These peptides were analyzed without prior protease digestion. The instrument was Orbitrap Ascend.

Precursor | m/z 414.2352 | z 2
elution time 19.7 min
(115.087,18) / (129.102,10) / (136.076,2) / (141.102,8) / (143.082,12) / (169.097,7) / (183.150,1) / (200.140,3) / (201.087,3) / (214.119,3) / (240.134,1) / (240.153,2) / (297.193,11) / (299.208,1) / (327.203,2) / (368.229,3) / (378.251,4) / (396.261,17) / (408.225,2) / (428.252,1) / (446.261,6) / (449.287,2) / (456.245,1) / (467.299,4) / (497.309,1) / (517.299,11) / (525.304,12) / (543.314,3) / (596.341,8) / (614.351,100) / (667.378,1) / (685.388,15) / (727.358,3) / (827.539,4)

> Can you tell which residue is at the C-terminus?
A, that is, alanine.

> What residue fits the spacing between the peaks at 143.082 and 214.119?
Subtraction gives 71.037, which matches the residue mass of alanine (A) (71.037).

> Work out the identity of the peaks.
446.261 = y4; 517.299 = y5 +A; 614.351 = y6 +P; 685.388 = y7 +A; 143.082 = b2 +AA; 214.119 = b3 +A; 201.087 = y2-H2O; 428.252 = y4-H2O; 596.341 = y6-H2O; 667.378 = y7-H2O; 115.087 = a2; 141.102 = int(AP-CO); 169.097 = int(AP); 200.140 = int(AK); 240.134 = int(AAP); 297.193 = int(PAK); 299.208 = int(AKV); 368.229 = int(APAK); 396.261 = int(PAKV); 525.304 = int(PAKVE)

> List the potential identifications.
AAAPAKVEA
Probability: 95%

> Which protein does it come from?
Putative ribosomal protein uL10-like (RPLP0P6, Q8NHW5), residues 292 to 300; it is shared, with other genes numbering 1.

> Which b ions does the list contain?
b2 and b3.

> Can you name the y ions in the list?
y4, y5, y6 and y7.